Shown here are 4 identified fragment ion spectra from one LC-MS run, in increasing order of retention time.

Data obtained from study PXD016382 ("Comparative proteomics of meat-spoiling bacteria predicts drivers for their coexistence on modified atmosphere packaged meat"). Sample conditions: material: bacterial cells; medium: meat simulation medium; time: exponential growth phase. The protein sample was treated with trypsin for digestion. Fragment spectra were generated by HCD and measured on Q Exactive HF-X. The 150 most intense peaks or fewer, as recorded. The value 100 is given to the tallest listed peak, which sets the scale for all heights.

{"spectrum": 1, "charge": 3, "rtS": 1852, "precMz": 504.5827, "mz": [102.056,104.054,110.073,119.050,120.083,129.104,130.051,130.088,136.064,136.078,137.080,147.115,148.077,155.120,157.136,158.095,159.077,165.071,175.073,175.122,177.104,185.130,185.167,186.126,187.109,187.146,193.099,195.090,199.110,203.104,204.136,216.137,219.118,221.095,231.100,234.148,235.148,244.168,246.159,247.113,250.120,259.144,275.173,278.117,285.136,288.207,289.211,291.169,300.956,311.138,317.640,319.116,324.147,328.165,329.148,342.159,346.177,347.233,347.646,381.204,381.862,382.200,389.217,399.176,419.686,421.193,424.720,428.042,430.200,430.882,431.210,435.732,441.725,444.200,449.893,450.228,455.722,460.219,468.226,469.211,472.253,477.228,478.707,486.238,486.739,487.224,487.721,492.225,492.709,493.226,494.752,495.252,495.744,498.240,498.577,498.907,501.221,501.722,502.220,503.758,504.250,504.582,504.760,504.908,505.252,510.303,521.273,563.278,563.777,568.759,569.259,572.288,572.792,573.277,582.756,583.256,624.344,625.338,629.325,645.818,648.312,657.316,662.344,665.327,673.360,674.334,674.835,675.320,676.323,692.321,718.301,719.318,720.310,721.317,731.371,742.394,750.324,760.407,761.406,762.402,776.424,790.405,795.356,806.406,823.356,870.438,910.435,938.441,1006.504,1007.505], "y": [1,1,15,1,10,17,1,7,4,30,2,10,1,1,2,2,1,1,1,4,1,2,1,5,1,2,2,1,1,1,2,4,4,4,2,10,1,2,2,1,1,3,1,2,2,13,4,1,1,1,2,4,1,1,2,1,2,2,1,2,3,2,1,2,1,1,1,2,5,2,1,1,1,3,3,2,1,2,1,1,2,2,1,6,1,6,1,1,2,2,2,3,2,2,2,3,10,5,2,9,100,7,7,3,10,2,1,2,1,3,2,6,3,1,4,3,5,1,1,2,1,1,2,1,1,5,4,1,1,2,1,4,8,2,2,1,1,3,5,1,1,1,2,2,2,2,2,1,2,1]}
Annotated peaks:
imm. H 110.073
imm. F 120.083
y1-H2O 129.104
y1-NH3 130.088
imm. Y 136.078
imm. Y 13C 137.080
y1 147.115
internal GT 159.077
a2 193.099
internal HG 195.090
y2-H2O 216.137
b2 221.095
y2 234.148
internal NY-CO 250.120
internal NY 278.117
internal FH 285.136
internal GFH 342.159
y3 347.233
y6++ 381.204
y10+++ 381.862
y10+++ 13C 382.200
y7++ 424.720
y11+++ 430.882
b8++ 444.200
y12+++ 449.893
y12+++ 13C 450.228
b9-NH3++ 492.709
y9-H2O++ 494.752
y9-NH3++ 495.252
precursor-H2O+++ 498.240
precursor-NH3+++ 498.577
b9++ 501.221
b9++ 13C 501.722
b9++ 13C2 502.220
precursor+++ 504.250
precursor+++ 13C 504.582
y4 510.303
y10-H2O++ 563.278
y10-H2O++ 13C 563.777
y10++ 572.288
y10++ 13C 572.792
b10++ 582.756
b10++ 13C 583.256
y5 624.344
y11++ 645.818
y12-H2O++ 665.327
y12++ 674.334
y12++ 13C 674.835
b7 750.324
y6 761.406
y6 13C 762.402
y9 1006.504
y9 13C 1007.505
Putative peptide: YGFHGTSHNYISK isolated at M+1 - 99%
Modified residues: none; Formula: C69H95N19O20; Bond coverage: 11 of 12; Order not shown by the fragments: G5-T6

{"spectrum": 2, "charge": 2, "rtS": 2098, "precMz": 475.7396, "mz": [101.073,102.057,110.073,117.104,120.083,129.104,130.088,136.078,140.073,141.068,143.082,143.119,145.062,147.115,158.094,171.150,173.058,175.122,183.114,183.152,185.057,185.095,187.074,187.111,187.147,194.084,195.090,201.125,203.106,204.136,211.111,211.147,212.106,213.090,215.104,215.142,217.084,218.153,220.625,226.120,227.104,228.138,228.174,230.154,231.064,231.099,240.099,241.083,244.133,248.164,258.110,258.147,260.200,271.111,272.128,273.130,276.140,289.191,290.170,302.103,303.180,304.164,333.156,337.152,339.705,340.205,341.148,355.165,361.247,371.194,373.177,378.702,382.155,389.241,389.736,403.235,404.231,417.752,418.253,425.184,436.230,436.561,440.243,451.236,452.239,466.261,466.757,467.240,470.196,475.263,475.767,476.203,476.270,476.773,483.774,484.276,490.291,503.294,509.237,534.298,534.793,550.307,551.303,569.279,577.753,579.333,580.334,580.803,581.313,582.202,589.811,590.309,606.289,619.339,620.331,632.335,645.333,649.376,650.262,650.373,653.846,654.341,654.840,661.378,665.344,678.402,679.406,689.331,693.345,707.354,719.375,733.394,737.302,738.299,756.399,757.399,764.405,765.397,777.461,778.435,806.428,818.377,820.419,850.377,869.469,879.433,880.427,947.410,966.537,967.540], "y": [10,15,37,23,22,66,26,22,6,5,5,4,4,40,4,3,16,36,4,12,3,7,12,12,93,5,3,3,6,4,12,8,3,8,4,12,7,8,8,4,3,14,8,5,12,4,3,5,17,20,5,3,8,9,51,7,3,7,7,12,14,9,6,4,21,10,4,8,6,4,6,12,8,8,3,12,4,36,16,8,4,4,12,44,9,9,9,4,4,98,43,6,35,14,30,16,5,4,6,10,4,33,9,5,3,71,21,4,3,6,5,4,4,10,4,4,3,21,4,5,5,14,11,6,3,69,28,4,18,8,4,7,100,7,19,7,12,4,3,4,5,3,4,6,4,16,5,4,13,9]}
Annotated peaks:
imm. F 120.083
y1-H2O 129.104
y1-NH3 130.088
y1 147.115
b2 187.074
y2-NH3 201.125
y2 218.153
y3 289.191
b3 302.103
y4 403.235
y5 550.307
y6 649.376
y7 764.405
y8 879.433
Putative peptide: AN[Deamidated]DVFNAAK - 90%
Modified residues: deamidation on N2; Formula: C41H63N11O15; Bond coverage: 8 of 8; Order not shown by the fragments: none

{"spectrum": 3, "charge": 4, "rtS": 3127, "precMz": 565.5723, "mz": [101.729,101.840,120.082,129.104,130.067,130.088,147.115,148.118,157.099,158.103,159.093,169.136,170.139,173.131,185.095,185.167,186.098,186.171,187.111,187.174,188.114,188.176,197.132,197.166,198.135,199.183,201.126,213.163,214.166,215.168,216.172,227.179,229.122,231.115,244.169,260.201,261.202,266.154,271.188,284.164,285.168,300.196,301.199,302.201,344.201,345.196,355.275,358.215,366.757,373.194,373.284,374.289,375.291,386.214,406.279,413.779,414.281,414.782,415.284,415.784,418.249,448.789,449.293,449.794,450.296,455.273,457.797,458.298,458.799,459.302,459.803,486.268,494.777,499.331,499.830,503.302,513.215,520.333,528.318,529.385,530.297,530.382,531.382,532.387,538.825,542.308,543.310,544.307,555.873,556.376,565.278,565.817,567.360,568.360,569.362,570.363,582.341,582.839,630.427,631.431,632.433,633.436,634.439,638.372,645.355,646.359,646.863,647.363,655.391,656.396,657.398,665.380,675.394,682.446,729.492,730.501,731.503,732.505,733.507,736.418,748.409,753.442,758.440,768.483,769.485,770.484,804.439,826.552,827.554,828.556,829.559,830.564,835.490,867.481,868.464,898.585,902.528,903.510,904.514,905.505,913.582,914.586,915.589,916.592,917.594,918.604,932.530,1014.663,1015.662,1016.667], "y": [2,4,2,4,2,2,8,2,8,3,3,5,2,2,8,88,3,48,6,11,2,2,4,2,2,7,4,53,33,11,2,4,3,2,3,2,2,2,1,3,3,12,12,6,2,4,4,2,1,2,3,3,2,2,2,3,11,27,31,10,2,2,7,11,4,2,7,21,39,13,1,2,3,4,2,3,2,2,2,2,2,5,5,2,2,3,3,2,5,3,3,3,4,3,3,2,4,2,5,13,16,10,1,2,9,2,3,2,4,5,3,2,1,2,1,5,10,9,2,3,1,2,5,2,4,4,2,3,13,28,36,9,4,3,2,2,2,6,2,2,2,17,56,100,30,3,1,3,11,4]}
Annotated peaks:
y1-H2O 129.104
y1-NH3 130.088
y1 147.115
y1 13C 148.118
imm. W 159.093
b3-H2O++ 169.136
y2 244.169
b3 355.275
y3 358.215
y8++ 418.249
y10++ 503.302
y5 528.318
y11++ 538.825
b5 567.360
b5 13C 568.360
y12++ 582.341
y12++ 13C 582.839
y13++ 646.863
y13++ 13C 647.363
y6 665.380
y7 736.418
b6 753.442
y8 835.490
b7 867.481
Putative peptide: KLLPDWNVESAGIVAHGINPK isolated at M+1 - 90%
Modified residues: none; Formula: C103H164N28O29; Bond coverage: 15 of 20; Order not shown by the fragments: K1-L3, P4-D5, G12-I13, G17-I18

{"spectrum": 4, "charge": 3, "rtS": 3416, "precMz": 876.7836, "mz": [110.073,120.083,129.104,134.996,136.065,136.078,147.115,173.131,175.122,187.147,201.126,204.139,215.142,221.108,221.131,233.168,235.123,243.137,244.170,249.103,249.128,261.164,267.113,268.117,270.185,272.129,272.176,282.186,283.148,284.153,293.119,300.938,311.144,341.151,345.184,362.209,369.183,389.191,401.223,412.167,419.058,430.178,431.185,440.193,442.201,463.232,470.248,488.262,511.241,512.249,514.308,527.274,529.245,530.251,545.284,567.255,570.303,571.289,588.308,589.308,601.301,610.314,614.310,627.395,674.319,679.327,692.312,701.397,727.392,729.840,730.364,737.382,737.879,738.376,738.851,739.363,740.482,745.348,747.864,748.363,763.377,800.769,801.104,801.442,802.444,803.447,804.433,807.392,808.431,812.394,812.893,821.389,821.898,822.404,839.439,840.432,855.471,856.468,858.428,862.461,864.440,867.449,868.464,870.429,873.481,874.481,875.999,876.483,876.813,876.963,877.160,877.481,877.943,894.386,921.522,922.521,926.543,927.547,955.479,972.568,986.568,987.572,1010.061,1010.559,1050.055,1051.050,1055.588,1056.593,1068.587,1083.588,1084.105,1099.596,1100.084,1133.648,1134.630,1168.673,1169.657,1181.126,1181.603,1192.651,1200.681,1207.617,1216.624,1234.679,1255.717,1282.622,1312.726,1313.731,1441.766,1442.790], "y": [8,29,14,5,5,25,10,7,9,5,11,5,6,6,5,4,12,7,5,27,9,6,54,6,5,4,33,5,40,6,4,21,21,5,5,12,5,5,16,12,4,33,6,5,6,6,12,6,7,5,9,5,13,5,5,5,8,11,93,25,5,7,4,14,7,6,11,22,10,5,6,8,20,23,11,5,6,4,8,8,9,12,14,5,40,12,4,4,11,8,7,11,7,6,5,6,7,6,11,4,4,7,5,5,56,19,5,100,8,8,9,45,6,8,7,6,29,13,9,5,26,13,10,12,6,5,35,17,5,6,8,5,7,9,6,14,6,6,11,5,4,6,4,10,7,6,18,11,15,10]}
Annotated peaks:
imm. H 110.073
imm. F 120.083
y1-H2O 129.104
imm. Y 136.078
y1 147.115
b2-H2O 249.103
b2 267.113
b2 13C 268.117
internal PEN 341.151
y3-NH3 345.184
y3 362.209
b3-H2O 412.167
b3 430.178
b3 13C 431.185
internal PENT 442.201
b4-H2O 511.241
b4-H2O 13C 512.249
b4 529.245
b4 13C 530.251
b9-H2O++ 567.255
y5-H2O 570.303
y5 588.308
y5 13C 589.308
b5 692.312
y6 701.397
b12-H2O++ 738.851
y7 802.444
y7 13C 803.447
b13++ 821.389
b13++ 13C 821.898
b13++ 13C2 822.404
y8-H2O 855.471
y8-H2O 13C 856.468
y8 873.481
y8 13C 874.481
b7 894.386
y9 986.568
y9 13C 987.572
y18++ 1050.055
y10 1133.648
y20++ 1181.126
y11 1234.679
Putative peptide: EHYVYSDKELETFLATLPENTK isolated at M+1 - 99%
Modified residues: none; Formula: C119H179N27O40; Bond coverage: 14 of 21; Order not shown by the fragments: E1-H2, S6-D7, K8-E11, P18-E19, N20-T21